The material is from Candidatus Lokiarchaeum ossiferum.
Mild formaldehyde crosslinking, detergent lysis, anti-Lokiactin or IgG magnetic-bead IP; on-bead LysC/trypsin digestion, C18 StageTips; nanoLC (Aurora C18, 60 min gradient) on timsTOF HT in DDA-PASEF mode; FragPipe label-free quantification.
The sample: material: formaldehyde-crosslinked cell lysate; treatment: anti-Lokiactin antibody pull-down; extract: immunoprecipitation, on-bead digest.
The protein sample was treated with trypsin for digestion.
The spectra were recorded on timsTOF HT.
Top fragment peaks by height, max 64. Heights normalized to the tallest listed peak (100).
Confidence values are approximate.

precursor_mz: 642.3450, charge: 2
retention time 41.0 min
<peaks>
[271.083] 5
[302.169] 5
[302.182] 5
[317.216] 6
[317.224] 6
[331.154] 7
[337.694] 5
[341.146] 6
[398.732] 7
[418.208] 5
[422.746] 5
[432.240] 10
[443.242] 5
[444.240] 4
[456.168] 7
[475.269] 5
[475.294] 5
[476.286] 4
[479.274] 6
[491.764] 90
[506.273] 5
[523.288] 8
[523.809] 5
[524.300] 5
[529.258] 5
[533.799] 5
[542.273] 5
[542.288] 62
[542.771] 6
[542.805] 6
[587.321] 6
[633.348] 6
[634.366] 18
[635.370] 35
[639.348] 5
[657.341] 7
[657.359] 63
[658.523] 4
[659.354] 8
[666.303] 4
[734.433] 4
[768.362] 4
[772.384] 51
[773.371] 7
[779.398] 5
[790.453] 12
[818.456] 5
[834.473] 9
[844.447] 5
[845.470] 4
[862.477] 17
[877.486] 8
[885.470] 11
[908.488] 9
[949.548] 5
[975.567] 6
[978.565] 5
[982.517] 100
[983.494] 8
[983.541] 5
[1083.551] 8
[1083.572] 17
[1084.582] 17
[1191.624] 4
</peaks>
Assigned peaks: y3+ +LGK = 317.216; y4+ +D = 432.240; y6+ +PQ = 657.359; y7+ +D = 772.384; y8+ +I = 885.470; y8++ = 443.242; y9+ +P = 982.517; y9++ = 491.764; y10+ +T = 1083.572; y10++ = 542.288; b3+ +SIT = 302.169; y6-H2O+ = 639.348; precursor-H2O++ = 633.348; int. DPQ = 341.146; y10+ iso1 = 1084.582
Suggested sequence: SITPIDPQDLGK
Chance of being right: 0.99
Modifications: none; Calculated monoisotopic mass: 1282.6769 Da; Mass error: -1.1 ppm; Share of listed intensity explained: 57%; Bonds covered: 7 of 11; From protein: Elongation factor 2 (NEF87_001175, A0ABY6HN09); Location: 410-421; Protein's organism: Candidatus Lokiarchaeum; Order not fixed by the main ion series: S1-I2, P7-Q8, L10-K12